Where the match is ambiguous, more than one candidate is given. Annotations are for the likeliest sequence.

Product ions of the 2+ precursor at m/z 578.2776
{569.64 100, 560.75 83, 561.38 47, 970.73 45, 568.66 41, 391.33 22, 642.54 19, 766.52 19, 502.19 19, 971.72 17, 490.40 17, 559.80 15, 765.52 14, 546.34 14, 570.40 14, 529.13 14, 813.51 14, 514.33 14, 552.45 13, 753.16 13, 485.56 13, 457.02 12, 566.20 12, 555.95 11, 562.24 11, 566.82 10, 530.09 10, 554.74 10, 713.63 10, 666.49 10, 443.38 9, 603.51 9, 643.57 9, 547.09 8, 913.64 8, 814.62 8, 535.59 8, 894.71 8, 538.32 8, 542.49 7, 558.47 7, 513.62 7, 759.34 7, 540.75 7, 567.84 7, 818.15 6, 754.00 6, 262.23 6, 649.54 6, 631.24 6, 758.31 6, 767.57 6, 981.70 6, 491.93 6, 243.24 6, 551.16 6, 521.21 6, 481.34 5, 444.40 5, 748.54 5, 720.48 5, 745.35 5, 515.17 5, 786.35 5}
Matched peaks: 569.64 (parent-18^2); 970.73 (y8); 391.33 (y3); 766.52 (y6); 971.72 (y8 M+1); 490.40 (y4); 765.52 (b7); 666.49 (b6); 603.51 (y5); 913.64 (y7); 262.23 (y2); 767.57 (y6 M+1); 981.70 (b9); 243.24 (b3)
Suggested sequence: GQGM[Oxidation]YLVESR (0.99)
Elemental formula: C48H78N14O17S
Monoisotopic mass: 1154.5390 Da
Precursor mass error: +1.4 ppm
Explained intensity: 32%
Bonds covered: 8 of 9
Neutral mass: 1154.541 Da
Order not fixed by the main ion series: G1-Q2

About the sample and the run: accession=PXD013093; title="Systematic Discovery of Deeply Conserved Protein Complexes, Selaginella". Species of origin: Selaginella moellendorffii. Recorded for this sample: run type: fraction series; material: green tissue; extract: native protein extract, size exclusion chromatography; fraction: SEC fraction 30. Cleavage enzyme: trypsin. Spectra from Orbitrap Fusion Lumos. Expect fragment mass errors of up to 0.5 m/z.